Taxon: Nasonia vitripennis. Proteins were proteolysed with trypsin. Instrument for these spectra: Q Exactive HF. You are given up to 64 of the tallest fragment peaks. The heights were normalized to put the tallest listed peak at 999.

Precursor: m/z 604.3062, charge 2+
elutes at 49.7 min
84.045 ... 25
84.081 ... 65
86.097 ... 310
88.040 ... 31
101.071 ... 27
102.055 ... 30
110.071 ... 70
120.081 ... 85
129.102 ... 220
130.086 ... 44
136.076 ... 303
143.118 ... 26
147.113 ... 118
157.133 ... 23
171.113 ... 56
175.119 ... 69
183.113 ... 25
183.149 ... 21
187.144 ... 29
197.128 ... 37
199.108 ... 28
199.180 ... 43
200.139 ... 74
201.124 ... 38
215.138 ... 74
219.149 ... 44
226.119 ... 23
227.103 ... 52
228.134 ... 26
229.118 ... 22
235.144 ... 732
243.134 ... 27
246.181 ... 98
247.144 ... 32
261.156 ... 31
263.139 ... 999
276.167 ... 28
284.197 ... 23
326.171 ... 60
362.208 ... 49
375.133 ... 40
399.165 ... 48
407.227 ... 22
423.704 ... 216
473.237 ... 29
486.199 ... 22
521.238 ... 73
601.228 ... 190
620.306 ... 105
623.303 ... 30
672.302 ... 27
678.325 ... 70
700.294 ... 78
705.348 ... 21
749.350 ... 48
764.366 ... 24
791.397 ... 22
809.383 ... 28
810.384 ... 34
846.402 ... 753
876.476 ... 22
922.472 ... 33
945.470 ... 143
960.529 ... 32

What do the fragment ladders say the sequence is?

For the precursor at m/z 604.3062 in charge state 2+, the neutral mass is 1206.598 Da.

The y series goes from the C-terminus, and its starting value is water plus a proton (19.018):
y1 147.113: +128.095 = K
y2 246.181: +99.068 = V
y4 521.238: +275.057 = a gap consistent with C(+57.02) + D
y5 620.306: +99.068 = V
y6 749.350: +129.044 = E
y7 846.402: +97.052 = P
y8 945.470: +99.068 = V
Final y -> MH+: 262.14 = a gap consistent with V + Y

b-ion series, N-terminus onward, starting at 1.007 (a proton):
b2 263.139: +262.132 = a gap consistent with V + Y
b3 362.208: +99.069 = V

These steps get as far as [262.132 Da]VPEV[275.057 Da]VK, leaving the gaps open.

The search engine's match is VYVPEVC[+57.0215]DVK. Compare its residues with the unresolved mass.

- VY: calculated 262.132, observed 262.132
- C[+57.0215]D: calculated 275.058, observed 275.057
Total: 1206.595 Da calculated, 1206.598 Da from the precursor.

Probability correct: 99%
Fragment ions: y1 = 147.113; y2 = 246.181; y4 = 521.238; y5 = 620.306; y6 = 749.350; y7 = 846.402; y7(2+) = 423.704; y8 = 945.470; y8(2+) = 473.237; b2 = 263.139; b3 = 362.208; y1-18 = 129.102; y1-17 = 130.086; a2 = 235.144; int(VP) = 197.128; int(PE-28) = 199.108; int(EV-28) = 201.124; int(PE) = 227.103; int(EV) = 229.118; int(VPE) = 326.171; int(VC[+57.0215]D) = 375.133; int(PEVC[+57.0215]) = 486.199; int(PEVC[+57.0215]D) = 601.228; int(PEVC[+57.0215]DV) = 700.294; E-18 immonium = 84.045; K-17 immonium = 84.081; D immonium = 88.040; E immonium = 102.055; Y immonium = 136.076